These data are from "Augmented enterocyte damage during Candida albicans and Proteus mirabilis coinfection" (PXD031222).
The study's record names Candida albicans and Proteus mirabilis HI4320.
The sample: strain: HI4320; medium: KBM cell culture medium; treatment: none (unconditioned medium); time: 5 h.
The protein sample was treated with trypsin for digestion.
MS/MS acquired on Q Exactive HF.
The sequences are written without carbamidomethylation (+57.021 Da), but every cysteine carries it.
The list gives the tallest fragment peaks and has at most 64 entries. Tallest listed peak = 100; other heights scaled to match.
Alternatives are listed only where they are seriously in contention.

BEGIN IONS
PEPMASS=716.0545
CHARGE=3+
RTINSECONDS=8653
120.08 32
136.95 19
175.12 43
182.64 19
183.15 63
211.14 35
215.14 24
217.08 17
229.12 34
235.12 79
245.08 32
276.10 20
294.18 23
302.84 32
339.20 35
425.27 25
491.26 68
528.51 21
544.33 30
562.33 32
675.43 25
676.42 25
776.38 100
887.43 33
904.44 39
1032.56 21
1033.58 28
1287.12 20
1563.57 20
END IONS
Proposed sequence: HPTLLILDEPLQGLDTTNR, highly likely, 90%
Explained intensity: 74%
Bond coverage: 8 of 18
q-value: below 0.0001
Protein match: Molybdenum transport ATP-binding protein (Photorepair protein) (modF, B4EST1)
Position in protein: 418-436
Species: Proteus mirabilis
Fragment assignments: 175.12: y1 | 491.26: y4 | 776.38: y7 | 904.44: y8 | 235.12: b2 | 562.33: b5 | 675.43: b6 | 1032.56: b9 | 887.43: y8-NH3 | 544.33: b5-H2O | 183.15: internal PL-CO | 211.14: internal PL | 215.14: internal TL | 217.08: internal DT | 229.12: internal LD | 245.08: internal DE | 339.20: internal PLQ | 425.27: internal PTLL